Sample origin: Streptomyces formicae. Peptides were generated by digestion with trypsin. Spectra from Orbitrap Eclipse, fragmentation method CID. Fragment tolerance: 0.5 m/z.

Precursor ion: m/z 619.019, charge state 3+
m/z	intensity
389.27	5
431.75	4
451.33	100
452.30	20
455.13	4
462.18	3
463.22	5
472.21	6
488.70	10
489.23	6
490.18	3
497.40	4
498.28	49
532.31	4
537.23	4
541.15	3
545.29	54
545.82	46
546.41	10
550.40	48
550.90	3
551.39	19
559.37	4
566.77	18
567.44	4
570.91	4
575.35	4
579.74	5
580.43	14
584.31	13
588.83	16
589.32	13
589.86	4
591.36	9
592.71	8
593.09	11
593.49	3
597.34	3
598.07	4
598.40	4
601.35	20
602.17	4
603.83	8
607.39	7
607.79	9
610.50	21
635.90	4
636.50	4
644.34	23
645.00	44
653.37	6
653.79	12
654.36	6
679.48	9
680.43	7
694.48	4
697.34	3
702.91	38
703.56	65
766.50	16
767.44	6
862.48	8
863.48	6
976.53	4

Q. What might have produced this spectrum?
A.
1. [TMTpro]-ASENGVNLSEVK[TMTpro], probability 99%

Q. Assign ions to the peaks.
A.
451.33  y1
452.30  y1 isotope
463.22  b2
497.40  y6^2
545.29  b8^2
550.40  y2
588.83  b9^2
644.34  b10-H2O^2
653.79  b10^2
679.48  y3
702.91  b11^2
766.50  y4
767.44  y4 isotope
862.48  b6
976.53  b7

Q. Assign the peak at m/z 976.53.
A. You are looking at b7 at m/z 976.53, which corresponds to the first 7 residues (ASENGVN), charge 1+.

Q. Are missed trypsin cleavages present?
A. No missed cleavages.

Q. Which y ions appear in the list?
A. y1, y2, y3, y4 and y6.

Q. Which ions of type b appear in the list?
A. b2, b6, b7, b8, b9, b10 and b11.